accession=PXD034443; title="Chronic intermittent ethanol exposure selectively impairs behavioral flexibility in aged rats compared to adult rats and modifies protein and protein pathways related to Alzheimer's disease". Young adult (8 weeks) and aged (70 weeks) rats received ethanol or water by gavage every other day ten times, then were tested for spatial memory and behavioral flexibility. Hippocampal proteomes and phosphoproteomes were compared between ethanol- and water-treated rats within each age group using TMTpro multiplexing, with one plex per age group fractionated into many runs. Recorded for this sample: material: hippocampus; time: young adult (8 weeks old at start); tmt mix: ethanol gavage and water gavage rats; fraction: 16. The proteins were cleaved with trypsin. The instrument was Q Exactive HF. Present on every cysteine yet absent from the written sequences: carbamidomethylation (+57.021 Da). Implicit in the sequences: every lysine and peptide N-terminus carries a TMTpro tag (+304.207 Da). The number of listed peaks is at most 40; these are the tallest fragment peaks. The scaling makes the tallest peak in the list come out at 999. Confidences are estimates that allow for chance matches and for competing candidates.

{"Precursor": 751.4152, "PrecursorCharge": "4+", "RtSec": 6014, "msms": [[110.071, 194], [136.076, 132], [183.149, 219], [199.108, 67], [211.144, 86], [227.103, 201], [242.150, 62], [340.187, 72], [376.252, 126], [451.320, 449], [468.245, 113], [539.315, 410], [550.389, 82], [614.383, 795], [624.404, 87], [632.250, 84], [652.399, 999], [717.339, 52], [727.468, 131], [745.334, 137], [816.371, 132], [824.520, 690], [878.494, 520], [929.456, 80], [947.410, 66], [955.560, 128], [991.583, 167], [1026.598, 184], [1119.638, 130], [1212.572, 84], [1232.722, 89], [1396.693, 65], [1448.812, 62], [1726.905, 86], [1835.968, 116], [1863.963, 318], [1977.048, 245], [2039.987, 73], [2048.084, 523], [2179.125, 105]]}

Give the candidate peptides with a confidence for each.
AYIPELQISFMEHIAMPIYK (confidence 0.99)

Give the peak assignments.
{"y1": 451.320, "y2": 614.383, "y3": 727.468, "y4": 824.520, "y5": 955.560, "y6": 1026.598, "b1": 376.252, "b2": 539.315, "b3": 652.399, "b5": 878.494, "b6": 991.583, "b7": 1119.638, "b8": 1232.722, "b12": 1726.905, "b13": 1863.963, "b14": 1977.048, "b15": 2048.084, "b16": 2179.125, "b10-H2O": 1448.812, "a3": 624.404, "a13": 1835.968, "internal IP-CO": 183.149, "internal PE-CO": 199.108, "internal IP": 211.144, "internal PE": 227.103, "internal LQ": 242.150, "internal IPE": 340.187, "internal PELQ": 468.245, "H immonium": 110.071, "Y immonium": 136.076}

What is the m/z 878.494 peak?
Identity of m/z 878.494: b5 - the first 5 residues (AYIPE), charge 1+.

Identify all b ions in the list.
b1, b2, b3, b5, b6, b7, b8, b12, b13, b14, b15 and b16.

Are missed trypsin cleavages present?
No missed sites.